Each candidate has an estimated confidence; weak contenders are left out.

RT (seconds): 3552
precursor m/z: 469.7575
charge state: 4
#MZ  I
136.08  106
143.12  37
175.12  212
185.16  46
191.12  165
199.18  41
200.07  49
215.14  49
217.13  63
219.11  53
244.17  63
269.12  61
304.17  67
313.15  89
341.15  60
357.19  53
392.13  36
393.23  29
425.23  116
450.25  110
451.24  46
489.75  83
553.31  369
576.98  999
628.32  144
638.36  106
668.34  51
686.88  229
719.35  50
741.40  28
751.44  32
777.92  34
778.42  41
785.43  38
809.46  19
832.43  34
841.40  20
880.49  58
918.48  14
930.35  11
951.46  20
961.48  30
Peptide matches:
1. FAERPALLELERFER [0.99]
Modifications: none
Matched intensity: 67%
Backbone bonds with an ion: 9 of 14
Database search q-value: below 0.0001
Order not fixed by the main ion series: E3-R4, A6-L7, L10-E11, R12-E14
Labelled peaks: [(576.98, "y14^3"), (553.31, "y13^3"), (686.88, "y11^2"), (175.12, "y1"), (191.12, "a2"), (425.23, "y6^2"), (638.36, "y10^2"), (489.75, "y7^2"), (304.17, "y4^2"), (357.19, "internal AER"), (219.11, "b2"), (719.35, "y5-NH3"), (778.42, "b13-NH3^2"), (785.43, "b7"), (832.43, "y6-NH3"), (961.48, "y7-NH3")]

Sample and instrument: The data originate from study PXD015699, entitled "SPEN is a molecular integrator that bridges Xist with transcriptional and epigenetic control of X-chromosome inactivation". Organism of origin: Mus musculus. Sample conditions: material: nuclear extract; extract: GFP-trap immunoprecipitate. Digestion: trypsin. Recorded with HCD fragmentation (instrument: Q Exactive HF-X).